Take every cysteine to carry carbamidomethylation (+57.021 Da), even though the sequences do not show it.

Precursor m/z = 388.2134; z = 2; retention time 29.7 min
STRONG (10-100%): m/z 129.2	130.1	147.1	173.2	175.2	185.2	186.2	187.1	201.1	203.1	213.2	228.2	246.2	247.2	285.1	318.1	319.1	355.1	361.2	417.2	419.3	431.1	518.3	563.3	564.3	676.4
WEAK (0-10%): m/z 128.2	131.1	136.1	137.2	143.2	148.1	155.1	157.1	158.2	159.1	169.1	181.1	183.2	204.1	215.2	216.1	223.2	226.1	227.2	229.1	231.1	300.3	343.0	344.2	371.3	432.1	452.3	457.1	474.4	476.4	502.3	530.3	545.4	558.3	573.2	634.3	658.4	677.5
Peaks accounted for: y1 +K (147.1) | y2 +V (246.2) | y3 +D (361.2) | y5 +SD (563.3) | y6 +L (676.4) | b2 +VL (213.2) | b3 +S (300.3) | b5 +DD (530.3) | y1-18 (129.2) | y2-18 (228.2) | y3-17 (344.2) | y6-18 (658.4) | a2 (185.2) | y5 isotope (564.3) | y6 isotope (677.5)
ID: VLSDDVK
Confidence in the match: very high, 99%
PTMs: none; Formula: C33H58N8O13; Error: -0.1 ppm; Share of listed intensity explained: 43%; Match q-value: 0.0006; Order taken from the database: none

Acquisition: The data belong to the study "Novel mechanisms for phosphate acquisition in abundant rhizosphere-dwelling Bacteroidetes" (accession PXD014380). Organism of origin: Flavobacterium sp. 316. Sample details: strain: DSM2064 (UW101); treatment: phosphate deplete; dose: 50 µM KH2PO4; medium: Minimal A medium with glucose. The peptides come from proteins digested with trypsin. Instrument: Orbitrap Fusion ETD. Fragments were measured at unit resolution, so match them within 0.5 m/z.